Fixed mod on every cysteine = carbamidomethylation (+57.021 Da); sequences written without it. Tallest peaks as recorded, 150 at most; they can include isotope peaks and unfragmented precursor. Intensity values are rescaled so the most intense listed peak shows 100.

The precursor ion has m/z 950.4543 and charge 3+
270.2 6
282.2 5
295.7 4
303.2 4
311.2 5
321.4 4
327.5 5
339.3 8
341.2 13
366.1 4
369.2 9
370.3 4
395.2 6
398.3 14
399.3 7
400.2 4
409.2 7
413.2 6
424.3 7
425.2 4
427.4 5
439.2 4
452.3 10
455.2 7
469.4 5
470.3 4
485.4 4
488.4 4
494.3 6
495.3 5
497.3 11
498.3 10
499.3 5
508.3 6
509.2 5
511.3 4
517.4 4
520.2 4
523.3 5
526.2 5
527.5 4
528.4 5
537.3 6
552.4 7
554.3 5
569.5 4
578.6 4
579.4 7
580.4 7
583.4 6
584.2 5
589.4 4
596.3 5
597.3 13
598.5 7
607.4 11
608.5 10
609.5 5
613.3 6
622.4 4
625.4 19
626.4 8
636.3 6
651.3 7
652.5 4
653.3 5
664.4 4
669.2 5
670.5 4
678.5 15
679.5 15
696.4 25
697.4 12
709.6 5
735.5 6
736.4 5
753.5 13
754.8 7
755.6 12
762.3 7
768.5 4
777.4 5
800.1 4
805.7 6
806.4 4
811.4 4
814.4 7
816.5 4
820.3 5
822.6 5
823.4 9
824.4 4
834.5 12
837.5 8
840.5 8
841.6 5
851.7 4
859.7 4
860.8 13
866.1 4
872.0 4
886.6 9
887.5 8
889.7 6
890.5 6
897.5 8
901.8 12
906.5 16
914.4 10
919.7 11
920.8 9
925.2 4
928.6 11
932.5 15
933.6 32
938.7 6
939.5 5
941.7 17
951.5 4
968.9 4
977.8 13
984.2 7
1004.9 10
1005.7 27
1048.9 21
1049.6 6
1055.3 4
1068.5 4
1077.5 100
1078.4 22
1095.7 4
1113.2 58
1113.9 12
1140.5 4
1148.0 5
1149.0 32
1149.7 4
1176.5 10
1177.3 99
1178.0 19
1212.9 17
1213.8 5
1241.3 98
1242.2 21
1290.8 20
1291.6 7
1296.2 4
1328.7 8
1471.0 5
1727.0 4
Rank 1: VGIVGAGAAGSGDLVEAESSHDETAQHQ(deam)R, 0.35 / VGIVGAGAAGSGDLVEAESSHDETAQ(deam)HQR, 0.35 / something unlisted, 0.30
The doubt is over which residue is modified.
Neutral mass: 2848.341 Da
Annotation (first sequence):
b(3): 270.2
a(4): 341.2
b(4): 369.2
a(5): 398.3
b(6): 497.3
a(8): 597.3
b(8)-18: 607.4
b(8): 625.4
b(8)+i: 626.4
b(9)-18: 678.5
b(9): 696.4
b(9)+i: 697.4
b(10): 753.5
b(11): 840.5
b(11)+i: 841.6
y(26)^3: 860.8
b(12): 897.5
y(16)^2: 919.7
y(18)^2: 1005.7
y(19)^2: 1048.9
y(20)^2: 1077.5
y(21)^2: 1113.2
y(22)^2: 1149.0
y(23)^2: 1177.3
y(24)^2: 1212.9
y(25)^2: 1241.3
y(26)^2: 1290.8

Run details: In terms of species, the sample is from Cutibacterium granulosum DSM 20700. Protein cleavage by trypsin. Acquired on Orbitrap Fusion Lumos with CID. Fragment m/z values are accurate only to about 0.5.